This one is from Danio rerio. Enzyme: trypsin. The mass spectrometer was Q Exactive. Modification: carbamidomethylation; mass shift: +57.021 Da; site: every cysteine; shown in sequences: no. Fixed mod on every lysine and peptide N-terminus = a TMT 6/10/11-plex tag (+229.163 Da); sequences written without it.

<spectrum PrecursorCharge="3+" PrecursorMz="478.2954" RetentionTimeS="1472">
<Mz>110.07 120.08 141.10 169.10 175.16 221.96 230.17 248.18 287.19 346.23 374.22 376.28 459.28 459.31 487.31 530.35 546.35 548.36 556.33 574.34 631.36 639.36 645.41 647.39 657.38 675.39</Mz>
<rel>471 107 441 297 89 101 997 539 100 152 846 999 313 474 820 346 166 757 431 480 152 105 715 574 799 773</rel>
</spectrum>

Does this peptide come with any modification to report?
No reportable modification.

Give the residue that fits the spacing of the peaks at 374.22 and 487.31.
It works out to 113.09, which fits leucine or isoleucine (L/I) (residue mass 113.08).

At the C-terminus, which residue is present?
K, that is, lysine.

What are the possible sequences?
{"GSLSTLPATK": "99%"}

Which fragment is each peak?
[(376.28, "y1"), (548.36, "y3"), (645.41, "y4"), (287.19, "b1"), (374.22, "b2"), (487.31, "b3"), (574.34, "b4"), (675.39, "b5"), (530.35, "y3-H2O"), (556.33, "b4-H2O"), (657.38, "b5-H2O"), (346.23, "a2"), (459.31, "a3"), (546.35, "a4"), (647.39, "a5"), (141.10, "int(PA-CO)"), (169.10, "int(PA)"), (230.17, "tag ion")]

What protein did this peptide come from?
Acetyl-CoA acetyltransferase, mitochondrial (acat1, Q6AZA0), residues 50 to 59.

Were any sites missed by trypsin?
The peptide contains none.

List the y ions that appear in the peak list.
y1, y3 and y4.

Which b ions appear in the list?
b1, b2, b3, b4 and b5.